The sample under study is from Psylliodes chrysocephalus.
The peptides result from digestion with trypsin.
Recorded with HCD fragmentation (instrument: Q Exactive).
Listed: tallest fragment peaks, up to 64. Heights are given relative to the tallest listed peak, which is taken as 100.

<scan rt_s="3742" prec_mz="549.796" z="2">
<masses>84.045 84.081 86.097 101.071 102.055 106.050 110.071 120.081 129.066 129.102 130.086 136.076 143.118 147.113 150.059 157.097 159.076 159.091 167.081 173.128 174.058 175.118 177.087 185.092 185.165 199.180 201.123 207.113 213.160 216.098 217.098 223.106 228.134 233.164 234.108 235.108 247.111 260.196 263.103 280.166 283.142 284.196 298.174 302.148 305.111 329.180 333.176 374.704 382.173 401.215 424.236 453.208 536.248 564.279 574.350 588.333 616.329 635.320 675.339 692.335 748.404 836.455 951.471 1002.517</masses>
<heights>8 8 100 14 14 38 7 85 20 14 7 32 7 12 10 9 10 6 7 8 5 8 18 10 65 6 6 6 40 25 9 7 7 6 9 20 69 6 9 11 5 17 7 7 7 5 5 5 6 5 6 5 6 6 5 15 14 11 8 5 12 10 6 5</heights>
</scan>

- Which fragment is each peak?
  imm. L/I at 86.097, int GA-CO at 101.071, y1 at 106.050, imm. F at 120.081, int GA at 129.066, int VG-CO at 129.102, imm. Y at 136.076, int VG at 157.097, y2-H2O at 159.076, int TV-CO at 173.128, y2 at 177.087, a2 at 185.165, int TV at 201.123, int AY-CO at 207.113, b2 at 213.160, y3-H2O at 216.098, int VGA at 228.134, y3 at 234.108, int AY at 235.108, b3 at 284.196, int ATVG at 329.180, y4 at 333.176, int AYF at 382.173, b7-H2O at 748.404

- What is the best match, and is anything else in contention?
  VIAYFATVGAS - 0.99